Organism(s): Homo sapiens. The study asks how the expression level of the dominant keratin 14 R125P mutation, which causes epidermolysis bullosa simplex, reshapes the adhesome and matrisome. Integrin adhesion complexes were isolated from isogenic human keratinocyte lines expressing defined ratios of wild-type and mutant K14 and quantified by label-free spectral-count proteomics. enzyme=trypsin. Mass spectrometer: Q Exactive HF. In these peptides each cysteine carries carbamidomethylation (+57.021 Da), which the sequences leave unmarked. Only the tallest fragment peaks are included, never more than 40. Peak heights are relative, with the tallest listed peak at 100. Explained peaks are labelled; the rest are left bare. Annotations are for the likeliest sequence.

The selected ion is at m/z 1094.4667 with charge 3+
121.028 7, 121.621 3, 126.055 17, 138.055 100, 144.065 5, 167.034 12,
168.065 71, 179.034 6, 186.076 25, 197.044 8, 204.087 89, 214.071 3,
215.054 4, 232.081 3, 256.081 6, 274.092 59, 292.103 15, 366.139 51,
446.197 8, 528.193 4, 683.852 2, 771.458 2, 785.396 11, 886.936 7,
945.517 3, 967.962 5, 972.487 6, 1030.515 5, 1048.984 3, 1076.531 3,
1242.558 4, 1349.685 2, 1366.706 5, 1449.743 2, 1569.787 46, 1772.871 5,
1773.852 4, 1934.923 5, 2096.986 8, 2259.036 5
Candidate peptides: no peptide assigned
Precursor neutral mass: 3280.378 Da